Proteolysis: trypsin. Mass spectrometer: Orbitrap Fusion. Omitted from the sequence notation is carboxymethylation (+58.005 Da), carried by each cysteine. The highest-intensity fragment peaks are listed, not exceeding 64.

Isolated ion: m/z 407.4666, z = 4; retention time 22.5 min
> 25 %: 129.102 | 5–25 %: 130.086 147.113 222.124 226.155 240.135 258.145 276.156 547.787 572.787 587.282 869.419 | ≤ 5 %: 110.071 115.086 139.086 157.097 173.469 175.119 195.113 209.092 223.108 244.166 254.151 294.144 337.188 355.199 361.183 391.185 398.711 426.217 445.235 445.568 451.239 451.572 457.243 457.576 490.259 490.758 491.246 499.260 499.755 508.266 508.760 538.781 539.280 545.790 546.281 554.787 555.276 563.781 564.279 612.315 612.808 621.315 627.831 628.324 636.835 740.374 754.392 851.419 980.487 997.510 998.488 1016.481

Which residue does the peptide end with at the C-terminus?
Lysine, K.

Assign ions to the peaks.
y1 +K (147.113); y2 +E (276.156); y3 +D (391.185); y8^2+ (508.266); y9^2+ +E (572.787); y10^2+ +K (636.835); y11^3+ +P (457.243); b2 +EK (258.145); b3 +P (355.199); b9^2+ (554.787); b11^3+ +KD (451.239); y1-H2O (129.102); y1-NH3 (130.086); y8-H2O (997.510); y8-NH3 (998.488); y8-H2O^2+ (499.260); y8-NH3^2+ (499.755); y9-H2O^2+ (563.781); y9-NH3^2+ (564.279); y10-H2O^2+ (627.831); y10-NH3^2+ (628.324); b2-H2O (240.135); b3-H2O (337.188); b9-H2O^2+ (545.790); b9-NH3^2+ (546.281); b11^3+ isotope (451.572); y11^3+ isotope (457.576)

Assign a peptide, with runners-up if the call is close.
1. EKPKEERPNKDEK | firm

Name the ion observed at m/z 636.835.
Ion: y10^2+. m/z: 636.835. Corresponds to the last 10 residues (KEERPNKDEK), charge 2+.